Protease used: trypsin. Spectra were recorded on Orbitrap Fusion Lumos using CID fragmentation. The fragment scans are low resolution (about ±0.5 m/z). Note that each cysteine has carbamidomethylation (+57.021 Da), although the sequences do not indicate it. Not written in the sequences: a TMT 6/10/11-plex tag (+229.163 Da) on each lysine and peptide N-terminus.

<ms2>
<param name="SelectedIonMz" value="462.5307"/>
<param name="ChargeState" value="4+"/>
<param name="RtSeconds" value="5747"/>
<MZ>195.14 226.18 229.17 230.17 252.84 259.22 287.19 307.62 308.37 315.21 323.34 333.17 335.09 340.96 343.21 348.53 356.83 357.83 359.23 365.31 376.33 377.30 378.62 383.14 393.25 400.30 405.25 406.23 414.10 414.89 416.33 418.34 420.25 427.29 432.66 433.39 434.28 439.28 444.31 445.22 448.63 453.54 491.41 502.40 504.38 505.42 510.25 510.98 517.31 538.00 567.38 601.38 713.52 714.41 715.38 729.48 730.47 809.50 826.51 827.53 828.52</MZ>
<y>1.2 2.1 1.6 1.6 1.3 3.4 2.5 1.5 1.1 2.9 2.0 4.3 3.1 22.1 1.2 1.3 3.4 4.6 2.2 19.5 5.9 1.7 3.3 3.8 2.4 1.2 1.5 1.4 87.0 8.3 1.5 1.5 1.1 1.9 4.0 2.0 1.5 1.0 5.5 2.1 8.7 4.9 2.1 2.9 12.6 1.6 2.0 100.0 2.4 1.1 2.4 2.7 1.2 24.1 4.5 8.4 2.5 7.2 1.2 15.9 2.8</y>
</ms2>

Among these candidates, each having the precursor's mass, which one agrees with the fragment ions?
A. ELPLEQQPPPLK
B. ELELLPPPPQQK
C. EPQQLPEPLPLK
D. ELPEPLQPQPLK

B
The number of matched b and y ions is 2 for A, 13 for B, 2 for C and 5 for D.

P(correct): 0.99
Explained peaks:
  359.23 b1+
  365.31 y4++
  376.33 y1+
  377.30 y1+ 13C
  414.10 y5++ or b5++
  444.31 a2+
  504.38 y2+
  505.42 y2+ 13C
  510.98 y7++
  567.38 y8++
  601.38 b3+
  714.41 b4+
  715.38 b4+ 13C
  729.48 y4+
  730.47 y4+ 13C
  827.53 b5+
  828.52 b5+ 13C